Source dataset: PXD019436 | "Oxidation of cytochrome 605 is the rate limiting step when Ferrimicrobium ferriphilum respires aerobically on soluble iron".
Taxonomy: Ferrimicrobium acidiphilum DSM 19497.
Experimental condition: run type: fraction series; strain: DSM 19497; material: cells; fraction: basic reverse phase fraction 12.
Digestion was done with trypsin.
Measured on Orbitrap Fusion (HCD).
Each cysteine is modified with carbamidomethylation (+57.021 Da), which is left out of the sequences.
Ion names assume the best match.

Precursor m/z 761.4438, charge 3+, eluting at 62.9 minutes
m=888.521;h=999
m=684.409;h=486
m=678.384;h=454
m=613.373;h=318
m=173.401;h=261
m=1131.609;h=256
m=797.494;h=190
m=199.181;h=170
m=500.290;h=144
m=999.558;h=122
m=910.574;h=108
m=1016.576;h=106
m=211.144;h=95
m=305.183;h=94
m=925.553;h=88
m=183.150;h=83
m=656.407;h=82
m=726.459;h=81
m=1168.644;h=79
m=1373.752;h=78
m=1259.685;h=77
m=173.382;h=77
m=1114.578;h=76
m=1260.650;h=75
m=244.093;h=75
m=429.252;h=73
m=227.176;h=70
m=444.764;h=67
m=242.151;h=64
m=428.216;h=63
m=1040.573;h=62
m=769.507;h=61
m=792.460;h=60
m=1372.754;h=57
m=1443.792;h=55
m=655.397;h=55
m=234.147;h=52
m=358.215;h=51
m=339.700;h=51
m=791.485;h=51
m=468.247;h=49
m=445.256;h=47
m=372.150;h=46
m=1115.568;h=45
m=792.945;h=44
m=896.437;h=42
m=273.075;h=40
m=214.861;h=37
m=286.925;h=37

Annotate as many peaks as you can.
* 183.150 = IP-28 internal
* 199.181 = a2
* 211.144 = IP internal
* 227.176 = b2
* 234.147 = y2
* 242.151 = LQ internal
* 244.093 = QD internal
* 305.183 = y3
* 339.700 = y6^2
* 358.215 = PLF internal
* 372.150 = QDQ internal
* 428.216 = ALQD internal
* 429.252 = PLFA internal
* 444.764 = y8^2
* 468.247 = y4
* 500.290 = PLFAA internal
* 613.373 = PLFAAL internal
* 678.384 = y6
* 726.459 = b7
* 888.521 = y8
* 910.574 = b9
* 999.558 = y9-17
* 1016.576 = y9
* 1114.578 = y10-17
* 1131.609 = y10
* 1372.754 = y12
* 1373.752 = y12 isotope
* 1443.792 = y13

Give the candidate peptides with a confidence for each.
#1 LIPLFAALALQDQPLPLYASK: almost certain, 99%

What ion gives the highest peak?
m/z: 888.521 | Ion: y8 | Description: the last 8 residues (PLPLYASK), charge 1+

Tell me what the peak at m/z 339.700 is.
The ion y6^2 gives the peak at m/z 339.700; it corresponds to the last 6 residues (PLYASK), charge 2+.

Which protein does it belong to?
dTDP-glucose 4,6-dehydratase (rffG1, A0A0D8FY04), residues 191 to 211.

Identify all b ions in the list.
b2, b7 and b9.